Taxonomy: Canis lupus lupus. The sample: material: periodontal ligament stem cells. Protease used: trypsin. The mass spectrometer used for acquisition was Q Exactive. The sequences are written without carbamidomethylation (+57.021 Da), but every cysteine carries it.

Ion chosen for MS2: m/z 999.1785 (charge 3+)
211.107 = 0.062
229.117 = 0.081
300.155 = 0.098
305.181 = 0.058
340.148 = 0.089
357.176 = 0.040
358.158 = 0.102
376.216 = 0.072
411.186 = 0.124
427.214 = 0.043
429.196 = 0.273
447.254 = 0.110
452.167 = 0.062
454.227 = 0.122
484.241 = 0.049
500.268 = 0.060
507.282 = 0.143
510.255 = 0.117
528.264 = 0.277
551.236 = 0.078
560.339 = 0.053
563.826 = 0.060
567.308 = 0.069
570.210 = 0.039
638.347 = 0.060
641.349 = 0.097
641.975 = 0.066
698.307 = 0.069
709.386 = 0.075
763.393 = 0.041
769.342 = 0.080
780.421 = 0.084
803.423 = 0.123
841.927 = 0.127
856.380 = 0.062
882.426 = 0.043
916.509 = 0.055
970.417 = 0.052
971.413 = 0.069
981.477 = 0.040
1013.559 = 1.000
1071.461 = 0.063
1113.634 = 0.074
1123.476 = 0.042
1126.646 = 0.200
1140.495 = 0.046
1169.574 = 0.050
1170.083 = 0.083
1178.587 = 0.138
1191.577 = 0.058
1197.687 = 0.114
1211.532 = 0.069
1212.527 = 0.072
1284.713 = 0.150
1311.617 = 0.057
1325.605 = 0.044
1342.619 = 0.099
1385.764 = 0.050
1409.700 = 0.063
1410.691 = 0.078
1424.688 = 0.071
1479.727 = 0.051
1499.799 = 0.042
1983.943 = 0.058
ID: EVEAVIPGHCVFASNTSALPINEIAAASK
ID confidence: 99%
PTMs: only the fixed ones
Elemental formula: C131H211N35O43S
Cleavages seen: 18 of 28
Protein: Trifunctional enzyme subunit alpha, mitochondrial (HADHA, A0A8C0RD03)
Protein positions: 461-489
Precursor neutral mass: 2994.514 Da
Residues the ladder does not order: E1-V2, P7-V11, F12-S14, N22-E23, A27-K29
Fragment ions: 211.107 is b2-H2O+, 229.117 is b2+, 300.155 is internal VEA, 305.181 is y3+, 340.148 is b3-H2O+, 357.176 is internal INE, 358.158 is b3+, 376.216 is y4+, 411.186 is b4-H2O+, 429.196 is b4+, 447.254 is y5+, 452.167 is internal PGHC, 454.227 is internal PINE, 500.268 is a5+, 507.282 is y10++, 510.255 is b5-H2O+, 528.264 is b5+, 551.236 is internal PGHCV, 560.339 is y6+, 563.826 is y11++, 567.308 is internal PINEI, 638.347 is internal PINEIA, 641.349 is b6+, 698.307 is internal PGHCVF, 803.423 is y8+, 916.509 is y9+, 1013.559 is y10+, 1126.646 is y11+, 1169.574 is y23-NH3++, 1170.083 is y23-NH3++ M+1, 1191.577 is b11+, 1197.687 is y12+, 1284.713 is y13+, 1385.764 is y14+, 1499.799 is y15+